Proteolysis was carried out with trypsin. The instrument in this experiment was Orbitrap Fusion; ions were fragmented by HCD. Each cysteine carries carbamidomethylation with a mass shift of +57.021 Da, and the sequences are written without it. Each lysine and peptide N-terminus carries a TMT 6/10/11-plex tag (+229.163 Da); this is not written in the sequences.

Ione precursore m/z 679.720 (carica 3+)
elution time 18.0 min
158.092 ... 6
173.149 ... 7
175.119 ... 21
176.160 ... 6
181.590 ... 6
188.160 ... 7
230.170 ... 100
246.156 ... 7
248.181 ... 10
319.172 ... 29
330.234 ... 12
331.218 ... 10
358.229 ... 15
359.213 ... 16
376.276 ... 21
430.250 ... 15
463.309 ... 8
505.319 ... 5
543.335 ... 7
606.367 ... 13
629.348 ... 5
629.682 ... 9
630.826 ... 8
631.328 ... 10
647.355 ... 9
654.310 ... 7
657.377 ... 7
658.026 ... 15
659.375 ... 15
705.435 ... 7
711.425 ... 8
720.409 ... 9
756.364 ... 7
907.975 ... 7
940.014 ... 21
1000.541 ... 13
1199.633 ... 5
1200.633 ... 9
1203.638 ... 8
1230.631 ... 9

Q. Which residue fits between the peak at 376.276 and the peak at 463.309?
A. gap=87.033; residue=serine (S); residue mass=87.032

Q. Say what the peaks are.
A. intact tag = 230.170 | a1+ = 331.218 | b1+ = 359.213 | y1+ = 376.276 | b2+ = 430.250 | y2+ = 463.309 | b3+ = 543.335 | b4+ = 657.377 | b8++ = 659.375 | y4+ = 720.409

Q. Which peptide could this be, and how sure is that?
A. {"EAINTSKDQESK": "99%"}

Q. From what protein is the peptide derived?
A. Synaptosomal-associated protein 29 (Snap29, Q9Z2P6), residues 148 to 159.

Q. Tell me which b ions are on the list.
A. b1, b2, b3, b4 and b8.

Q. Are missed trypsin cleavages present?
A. 1, after K7.